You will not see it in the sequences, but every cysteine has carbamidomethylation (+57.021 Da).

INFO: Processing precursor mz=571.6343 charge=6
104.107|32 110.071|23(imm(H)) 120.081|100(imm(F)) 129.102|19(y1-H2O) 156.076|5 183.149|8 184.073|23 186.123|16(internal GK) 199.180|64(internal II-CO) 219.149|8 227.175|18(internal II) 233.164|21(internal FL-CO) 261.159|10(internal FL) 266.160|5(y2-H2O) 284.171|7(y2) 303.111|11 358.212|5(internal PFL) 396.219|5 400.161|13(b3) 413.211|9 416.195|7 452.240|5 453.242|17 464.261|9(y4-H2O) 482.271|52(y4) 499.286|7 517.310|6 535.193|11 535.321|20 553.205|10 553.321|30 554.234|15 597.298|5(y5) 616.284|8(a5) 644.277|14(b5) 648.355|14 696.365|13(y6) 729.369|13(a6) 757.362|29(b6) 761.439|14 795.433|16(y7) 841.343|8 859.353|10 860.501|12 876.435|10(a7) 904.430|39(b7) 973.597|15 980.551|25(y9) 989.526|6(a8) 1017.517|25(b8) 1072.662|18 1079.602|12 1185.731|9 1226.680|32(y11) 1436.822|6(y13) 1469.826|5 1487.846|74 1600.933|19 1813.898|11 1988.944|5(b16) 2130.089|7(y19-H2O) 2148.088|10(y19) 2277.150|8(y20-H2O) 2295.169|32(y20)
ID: FDHPFLFIIFEEHTQSPIFVGKVVDPTHK
Conf.: 50%
Other candidates: FDHPFLFIIFEEHTQSPLFVGKVVDPTHK, 50%
I/L variants: identical fragment masses.
Measured neutral mass: 3423.762 Da

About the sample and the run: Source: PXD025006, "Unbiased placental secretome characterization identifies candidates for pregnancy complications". Sample species: Mus musculus. The digestion used trypsin. Note that the instrument was Q Exactive.